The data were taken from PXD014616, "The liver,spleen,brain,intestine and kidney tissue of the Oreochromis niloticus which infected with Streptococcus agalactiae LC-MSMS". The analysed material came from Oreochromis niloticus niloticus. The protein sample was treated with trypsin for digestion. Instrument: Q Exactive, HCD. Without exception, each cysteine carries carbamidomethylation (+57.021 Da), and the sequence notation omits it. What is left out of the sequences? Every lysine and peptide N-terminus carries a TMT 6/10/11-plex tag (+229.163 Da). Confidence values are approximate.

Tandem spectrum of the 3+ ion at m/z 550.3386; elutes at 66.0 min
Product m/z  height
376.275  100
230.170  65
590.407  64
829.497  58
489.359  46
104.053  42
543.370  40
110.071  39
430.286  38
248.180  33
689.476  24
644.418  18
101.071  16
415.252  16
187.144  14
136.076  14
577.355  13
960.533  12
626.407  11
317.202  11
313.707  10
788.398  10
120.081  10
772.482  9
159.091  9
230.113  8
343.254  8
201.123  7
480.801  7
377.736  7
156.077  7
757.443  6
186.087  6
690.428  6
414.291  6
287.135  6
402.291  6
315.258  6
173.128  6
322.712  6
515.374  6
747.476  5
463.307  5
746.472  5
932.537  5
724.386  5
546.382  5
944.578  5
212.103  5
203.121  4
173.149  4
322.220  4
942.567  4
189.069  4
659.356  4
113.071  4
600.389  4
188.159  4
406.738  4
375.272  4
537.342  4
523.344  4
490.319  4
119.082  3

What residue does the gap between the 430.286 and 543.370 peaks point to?
The gap amounts to 113.084; the matching residue is leucine or isoleucine (L/I) at residue mass 113.084.

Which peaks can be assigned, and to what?
ion	m/z
imm. Q	101.071
imm. M	104.053
internal-VT-28	173.128
internal-QG	186.087
internal-GM	189.069
internal-VT	201.123
internal-TQ-18	212.103
internal-TQ	230.113
cleaved tag	230.170
internal-TQG	287.135
b1	317.202
y1	376.275
a2	402.291
b2	430.286
y2	489.359
a3	515.374
b3	543.370
y3	590.407
b4-18	626.407
b4	644.418
y4	689.476
b5	772.482
b6	829.497
a7	932.537
b7	960.533

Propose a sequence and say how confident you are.
SLITQGMVTIK (confidence 99%)